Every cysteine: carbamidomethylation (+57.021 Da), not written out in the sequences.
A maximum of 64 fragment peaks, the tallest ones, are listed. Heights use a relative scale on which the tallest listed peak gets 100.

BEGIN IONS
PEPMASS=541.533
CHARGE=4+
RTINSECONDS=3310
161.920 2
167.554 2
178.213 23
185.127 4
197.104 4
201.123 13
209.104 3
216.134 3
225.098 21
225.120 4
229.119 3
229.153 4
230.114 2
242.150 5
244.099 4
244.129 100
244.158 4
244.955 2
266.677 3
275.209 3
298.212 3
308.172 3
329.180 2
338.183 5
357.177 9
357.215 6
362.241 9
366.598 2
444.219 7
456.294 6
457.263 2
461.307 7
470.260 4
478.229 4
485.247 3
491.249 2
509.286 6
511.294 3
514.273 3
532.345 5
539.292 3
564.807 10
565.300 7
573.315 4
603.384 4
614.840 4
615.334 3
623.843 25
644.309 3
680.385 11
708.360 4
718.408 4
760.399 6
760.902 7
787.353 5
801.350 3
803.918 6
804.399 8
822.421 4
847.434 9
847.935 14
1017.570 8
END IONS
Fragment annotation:
y2 275.209
y3 362.241
y4 461.307
y5 532.345
y5 2+ 266.677
y6 603.384
y7 718.408
y9 1017.570
y9 2+ 509.286
y10 2+ 573.315
y11 2+ 623.843
y12 2+ 680.385
y13 2+ 760.399
y14 2+ 803.918
y15 2+ 847.434
y15 3+ 565.300
b2 242.150
b3 357.177
b4 470.260
y10-NH3 2+ 564.807
y11-H2O 2+ 614.840
y11-NH3 2+ 615.334
b2-NH3 225.120
b5-H2O 539.292
a3 329.180
y13 2+ 13C 760.902
y15 2+ 13C 847.935
ID: LQDLSSCITQGK(gg)DAAVSKK (99%)
Elemental formula: C89H155N27O33S
Share of listed intensity explained: 40%
Backbone bonds with an ion: 15 of 18

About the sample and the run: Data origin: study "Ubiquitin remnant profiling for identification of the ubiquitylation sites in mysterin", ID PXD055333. In terms of species, the sample is from Homo sapiens. Conditions of this sample: strain: HEK293T; material: cells; genotype: mysterin wild type overexpression; extract: K-ε-GG ubiquitin remnant peptide enrichment. Digestion: trypsin. Run on Orbitrap Fusion Lumos, fragmented with HCD.